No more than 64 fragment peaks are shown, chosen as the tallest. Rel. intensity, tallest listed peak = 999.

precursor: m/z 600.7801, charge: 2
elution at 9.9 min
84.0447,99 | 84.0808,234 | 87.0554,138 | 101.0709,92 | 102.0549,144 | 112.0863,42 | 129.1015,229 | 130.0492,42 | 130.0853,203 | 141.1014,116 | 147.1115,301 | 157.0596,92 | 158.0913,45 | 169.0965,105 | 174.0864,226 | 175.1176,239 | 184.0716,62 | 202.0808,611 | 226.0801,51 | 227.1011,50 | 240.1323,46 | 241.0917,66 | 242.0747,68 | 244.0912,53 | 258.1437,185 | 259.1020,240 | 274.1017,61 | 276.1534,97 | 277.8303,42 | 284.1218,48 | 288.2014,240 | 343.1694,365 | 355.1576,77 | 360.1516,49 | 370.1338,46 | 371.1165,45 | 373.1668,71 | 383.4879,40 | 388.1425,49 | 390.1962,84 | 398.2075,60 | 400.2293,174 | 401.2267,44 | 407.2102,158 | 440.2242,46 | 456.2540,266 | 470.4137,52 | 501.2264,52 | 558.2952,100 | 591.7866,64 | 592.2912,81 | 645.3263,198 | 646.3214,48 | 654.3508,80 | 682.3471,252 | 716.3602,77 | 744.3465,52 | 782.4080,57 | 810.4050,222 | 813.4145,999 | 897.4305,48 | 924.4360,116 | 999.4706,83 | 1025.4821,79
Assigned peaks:
y1 175.12
y4 400.23
y6 558.30
y7 645.33
y8 716.36
y9 813.41
y9++ 407.21
y11 999.47
b2 202.08
b3 259.10
b4 388.14
y1-NH3 158.09
y9-H2O++ 398.21
b2-H2O 184.07
b3-H2O 241.09
b3-NH3 242.07
b4-H2O 370.13
b4-NH3 371.12
a1 87.06
a2 174.09
a4 360.15
internal PA-CO 141.10
internal PA 169.10
internal EP 227.10
internal SGE 274.10
internal GEP 284.12
internal GEPA 355.16
immonium E-H2O 84.04
immonium E 102.05
immonium R-NH3 112.09
Match: NSGEPASGTPAGR (0.99)
Formula: C47H77N17O20
Calculated mass: 1199.5531 Da
Mass error: -6.2 ppm
Bonds covered: 8 of 12
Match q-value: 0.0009
Protein: Uncharacterized protein (NITMOv2_4476, A0A0K2GIT2)
Location: 77-89
Species: Nitrospira moscoviensis
Neutral mass: 1199.546 Da
Stretches of unproven order: N1-S2, G8-T9, P10-G12

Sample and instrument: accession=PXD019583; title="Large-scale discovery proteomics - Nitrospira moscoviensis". The sample was taken from Nitrospira moscoviensis. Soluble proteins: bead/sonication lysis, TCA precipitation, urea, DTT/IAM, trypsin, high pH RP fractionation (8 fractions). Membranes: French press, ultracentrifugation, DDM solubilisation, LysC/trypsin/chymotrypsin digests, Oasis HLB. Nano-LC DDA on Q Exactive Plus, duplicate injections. Experimental condition: run type: fraction series; strain: M-1; genome: NZ_CP011801.1; material: cells; medium: NOB mineral salts medium with nitrite; setting: membrane bioreactor, steady state; extract: soluble protein fraction, high pH reversed-phase fractionated; fraction: high pH fraction 1. Digestion enzyme: trypsin.